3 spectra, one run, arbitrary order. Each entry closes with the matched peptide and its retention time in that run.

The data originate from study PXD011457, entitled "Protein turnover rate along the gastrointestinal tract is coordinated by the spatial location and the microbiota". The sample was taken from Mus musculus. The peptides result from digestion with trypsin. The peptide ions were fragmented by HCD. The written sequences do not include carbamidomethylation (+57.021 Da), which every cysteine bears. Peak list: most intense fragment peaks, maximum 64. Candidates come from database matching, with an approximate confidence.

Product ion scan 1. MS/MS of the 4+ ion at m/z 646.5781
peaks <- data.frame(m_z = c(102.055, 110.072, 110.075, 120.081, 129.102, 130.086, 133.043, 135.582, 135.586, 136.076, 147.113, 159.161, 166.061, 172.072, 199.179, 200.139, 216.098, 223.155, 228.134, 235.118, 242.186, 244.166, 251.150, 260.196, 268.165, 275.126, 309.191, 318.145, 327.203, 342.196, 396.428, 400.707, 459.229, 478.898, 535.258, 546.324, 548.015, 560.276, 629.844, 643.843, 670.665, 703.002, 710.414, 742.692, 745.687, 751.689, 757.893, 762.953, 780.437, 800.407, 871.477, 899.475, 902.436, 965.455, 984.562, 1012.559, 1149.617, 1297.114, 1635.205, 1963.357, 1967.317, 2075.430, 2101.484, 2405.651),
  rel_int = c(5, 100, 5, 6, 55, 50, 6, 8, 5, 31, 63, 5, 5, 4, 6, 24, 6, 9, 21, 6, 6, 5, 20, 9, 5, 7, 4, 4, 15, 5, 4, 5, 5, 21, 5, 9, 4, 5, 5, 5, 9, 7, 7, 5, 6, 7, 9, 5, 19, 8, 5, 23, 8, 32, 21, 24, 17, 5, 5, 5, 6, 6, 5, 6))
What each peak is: 147.113 [y1 +K] | 260.196 [y2 +L] | 546.324 [y5 +SQA] | 342.196 [y6++ +H] | 780.437 [y7 +P] | 535.258 [y9++ +EC] | 478.898 [y12+++ +HLD] | 459.229 [b4] | 800.407 [b7 +PLM] | 400.707 [b7++] | 899.475 [b8 +V] | 1012.559 [b9 +I] | 1149.617 [b10 +H] | 643.843 [b11++ +H] | 757.893 [b13++ +LD] | 902.436 [b15++ +EC] | 751.689 [b19+++] | 129.102 [y1-H2O] | 130.086 [y1-NH3] | 242.186 [y2-H2O] | 871.477 [a8] | 984.562 [a9] | 216.098 [int(SQ)] | 223.155 [int(IH-CO)] | 235.118 [int(PH)] | 251.150 [int(IH)] | 275.126 [int(HH)] | 102.055 [E immonium] | 110.072 [H immonium] | 133.043 [C(cam) immonium]
Possible sequences:
  TSNRPLMVIHHLDECPHSQALK (confidence 0.99)
Eluted at 34.4 min

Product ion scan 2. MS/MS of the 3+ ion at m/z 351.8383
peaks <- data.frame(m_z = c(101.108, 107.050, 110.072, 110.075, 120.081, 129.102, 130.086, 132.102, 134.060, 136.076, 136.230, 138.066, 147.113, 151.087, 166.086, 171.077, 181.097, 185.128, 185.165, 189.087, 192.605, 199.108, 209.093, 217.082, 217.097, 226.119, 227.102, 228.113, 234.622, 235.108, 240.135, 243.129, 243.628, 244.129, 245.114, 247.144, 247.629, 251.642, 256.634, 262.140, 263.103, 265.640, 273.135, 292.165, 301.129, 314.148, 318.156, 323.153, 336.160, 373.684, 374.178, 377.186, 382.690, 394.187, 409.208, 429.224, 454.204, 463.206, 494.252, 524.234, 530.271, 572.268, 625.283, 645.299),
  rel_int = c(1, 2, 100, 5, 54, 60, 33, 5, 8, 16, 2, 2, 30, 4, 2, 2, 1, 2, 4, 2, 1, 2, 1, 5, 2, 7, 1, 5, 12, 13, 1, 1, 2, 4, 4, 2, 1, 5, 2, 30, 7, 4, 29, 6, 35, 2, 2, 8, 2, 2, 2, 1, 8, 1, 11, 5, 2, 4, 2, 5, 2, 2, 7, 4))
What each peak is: 147.113 [y1 +K] | 262.140 [y2 +D] | 409.208 [y3 +F] | 524.234 [y4 +D] | 625.283 [y5 +T] | 301.129 [b2 +HY] | 429.224 [b3 +K] | 530.271 [b4 +T] | 265.640 [b4++] | 645.299 [b5 +D] | 323.153 [b5++] | 454.204 [b7++ +FD] | 129.102 [y1-H2O] | 130.086 [y1-NH3] | 244.129 [y2-H2O] | 245.114 [y2-NH3] | 256.634 [b4-H2O++] | 314.148 [b5-H2O++] | 273.135 [a2] | 189.087 [int(TD-CO)] | 217.082 [int(TD)] | 235.108 [int(DF-CO)] | 263.103 [int(DF)] | 292.165 [int(YK)] | 101.108 [K immonium] | 110.072 [H immonium] | 120.081 [F immonium] | 136.076 [Y immonium]
Possible sequences:
  HYKTDFDK (confidence 0.99)
Eluted at 5.3 min

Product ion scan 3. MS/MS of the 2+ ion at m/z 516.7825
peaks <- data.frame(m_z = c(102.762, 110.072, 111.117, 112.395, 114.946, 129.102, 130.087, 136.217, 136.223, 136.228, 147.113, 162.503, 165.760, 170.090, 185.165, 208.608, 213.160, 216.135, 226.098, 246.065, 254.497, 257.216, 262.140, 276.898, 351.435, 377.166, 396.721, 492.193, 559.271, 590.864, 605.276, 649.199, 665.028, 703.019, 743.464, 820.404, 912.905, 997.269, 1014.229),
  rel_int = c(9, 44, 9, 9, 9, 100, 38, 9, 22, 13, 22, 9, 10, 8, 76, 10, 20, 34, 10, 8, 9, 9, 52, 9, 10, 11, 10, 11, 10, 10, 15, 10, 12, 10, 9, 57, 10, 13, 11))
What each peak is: 147.113 [y1 +K] | 262.140 [y2 +D] | 377.166 [y3 +D] | 492.193 [y4 +D] | 605.276 [y5 +I] | 820.404 [y7 +SK] | 213.160 [b2 +IV] | 129.102 [y1-H2O] | 130.087 [y1-NH3] | 185.165 [a2] | 216.135 [int(SK)]
Possible sequences:
  IVSKIDDDK (confidence 0.99)
Eluted at 5.4 min